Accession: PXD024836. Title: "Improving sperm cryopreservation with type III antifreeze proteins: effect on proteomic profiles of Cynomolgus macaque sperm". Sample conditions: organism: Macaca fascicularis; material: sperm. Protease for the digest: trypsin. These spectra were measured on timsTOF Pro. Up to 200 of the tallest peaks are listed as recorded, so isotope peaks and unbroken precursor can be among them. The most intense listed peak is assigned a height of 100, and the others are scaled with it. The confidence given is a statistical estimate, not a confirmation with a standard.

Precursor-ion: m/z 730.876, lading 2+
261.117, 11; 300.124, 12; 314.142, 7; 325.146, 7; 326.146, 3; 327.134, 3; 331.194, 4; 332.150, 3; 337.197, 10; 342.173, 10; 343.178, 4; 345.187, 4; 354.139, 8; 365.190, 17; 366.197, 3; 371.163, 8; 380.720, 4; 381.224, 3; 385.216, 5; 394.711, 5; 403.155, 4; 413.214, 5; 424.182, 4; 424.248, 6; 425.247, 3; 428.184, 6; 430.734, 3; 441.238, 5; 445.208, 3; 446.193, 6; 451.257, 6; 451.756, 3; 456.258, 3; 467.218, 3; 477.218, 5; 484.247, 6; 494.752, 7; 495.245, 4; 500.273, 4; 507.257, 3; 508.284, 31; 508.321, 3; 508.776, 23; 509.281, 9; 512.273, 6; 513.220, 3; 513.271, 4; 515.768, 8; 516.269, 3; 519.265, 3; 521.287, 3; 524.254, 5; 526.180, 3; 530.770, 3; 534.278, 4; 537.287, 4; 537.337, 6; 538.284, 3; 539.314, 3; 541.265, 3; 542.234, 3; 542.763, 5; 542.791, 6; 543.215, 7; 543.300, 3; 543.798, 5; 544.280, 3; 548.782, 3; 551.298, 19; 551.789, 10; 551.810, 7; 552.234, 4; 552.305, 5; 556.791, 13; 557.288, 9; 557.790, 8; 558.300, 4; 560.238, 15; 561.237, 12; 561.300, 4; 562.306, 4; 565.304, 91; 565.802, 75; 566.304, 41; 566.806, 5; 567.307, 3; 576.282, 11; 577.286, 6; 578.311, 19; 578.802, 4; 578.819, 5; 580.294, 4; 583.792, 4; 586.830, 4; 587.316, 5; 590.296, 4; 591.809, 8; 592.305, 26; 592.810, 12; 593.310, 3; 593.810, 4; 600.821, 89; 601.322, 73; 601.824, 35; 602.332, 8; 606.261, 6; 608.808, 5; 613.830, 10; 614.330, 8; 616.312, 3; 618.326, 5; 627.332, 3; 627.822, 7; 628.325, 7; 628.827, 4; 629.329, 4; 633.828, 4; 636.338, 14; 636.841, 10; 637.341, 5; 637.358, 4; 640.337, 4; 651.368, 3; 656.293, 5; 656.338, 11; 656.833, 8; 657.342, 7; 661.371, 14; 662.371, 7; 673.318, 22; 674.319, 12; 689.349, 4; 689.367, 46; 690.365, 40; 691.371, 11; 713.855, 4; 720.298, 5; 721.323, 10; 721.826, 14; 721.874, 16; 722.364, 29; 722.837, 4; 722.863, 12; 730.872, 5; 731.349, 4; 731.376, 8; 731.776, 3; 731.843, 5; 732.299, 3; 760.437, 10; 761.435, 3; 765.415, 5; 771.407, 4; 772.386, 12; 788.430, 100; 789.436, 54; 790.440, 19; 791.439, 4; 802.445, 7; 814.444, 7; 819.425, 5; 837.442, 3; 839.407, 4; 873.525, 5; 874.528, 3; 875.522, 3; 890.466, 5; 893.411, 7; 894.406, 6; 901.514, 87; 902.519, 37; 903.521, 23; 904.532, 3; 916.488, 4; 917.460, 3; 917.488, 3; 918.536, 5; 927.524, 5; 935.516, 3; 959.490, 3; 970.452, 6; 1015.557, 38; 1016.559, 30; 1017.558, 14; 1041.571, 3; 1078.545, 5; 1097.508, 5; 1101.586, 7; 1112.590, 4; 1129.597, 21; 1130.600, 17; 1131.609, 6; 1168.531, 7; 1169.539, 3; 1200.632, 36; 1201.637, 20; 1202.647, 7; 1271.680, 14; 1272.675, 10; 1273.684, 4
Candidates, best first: {"VAGHPNIVINNAAGN": "near certain, 99%"}
PTMs: none
Formula: C62H101N21O20
Calculated mass: 1459.7532 Da
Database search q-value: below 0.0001
Measured neutral mass: 1459.737 Da
Termini: one end was not made by the enzyme
Peak identities: 261.117 y3 | 314.142 y4-18 | 332.150 y4 | 337.197 a4 | 342.173 int(INN) | 343.178 int(INN) M+1 | 345.187 b7^2+ | 365.190 b4 | 366.197 b4 M+1 | 371.163 int(NNAA) | 424.248 int(PNIV) | 425.247 int(PNIV) M+1 | 441.238 int(VINN) | 446.193 y5 | 451.257 b9^2+ | 451.756 b9^2+ M+1 | 508.284 b10^2+ | 537.337 int(PNIVI) | 543.215 y6-17 | 556.791 b11-17^2+ | 560.238 y6 | 565.304 b11^2+ | 565.802 b11^2+ M+1 | 566.304 b11^2+ M+2 | 566.806 b11^2+ M+3 | 576.282 b6 | 577.286 b6 M+1 | 591.809 b12-18^2+ | 592.305 b12-17^2+ | 592.810 b12-17^2+ M+1 | 593.310 b12-17^2+ M+2 | 593.810 b12-17^2+ M+3 | 600.821 b12^2+ | 601.322 b12^2+ M+1 | 601.824 b12^2+ M+2 | 602.332 b12^2+ M+3 | 608.808 y12-17^2+ | 627.332 b13-18^2+ | 627.822 b13-17^2+ | 628.325 b13-17^2+ M+1 | 628.827 b13-17^2+ M+2 | 629.329 b13-17^2+ M+3 | 636.338 b13^2+ | 636.841 b13^2+ M+1 | 637.341 b13^2+ M+2 | 656.293 y7-17 | 656.338 b14-17^2+ | 661.371 a7 | 662.371 a7 M+1 | 673.318 y7 | 674.319 y7 M+1 | 689.367 b7 | 690.365 b7 M+1 | 691.371 b7 M+2 | 721.874 parent-18^2+ | 722.364 parent-17^2+ | 722.863 parent-17^2+ M+1 | 730.872 parent^2+ | 731.376 parent^2+ M+1 | 760.437 a8 | 761.435 a8 M+1 | 771.407 b8-17 | 772.386 y8 | 788.430 b8 | 789.436 b8 M+1 | 790.440 b8 M+2 | 791.439 b8 M+3 | 873.525 a9 | 874.528 a9 M+1 | 901.514 b9 | 902.519 b9 M+1 | 903.521 b9 M+2 | 904.532 b9 M+3 | 1015.557 b10 | 1016.559 b10 M+1 | 1017.558 b10 M+2 | 1129.597 b11 | 1130.600 b11 M+1 | 1131.609 b11 M+2 | 1200.632 b12 | 1201.637 b12 M+1 | 1202.647 b12 M+2 | 1271.680 b13 | 1272.675 b13 M+1 | 1273.684 b13 M+2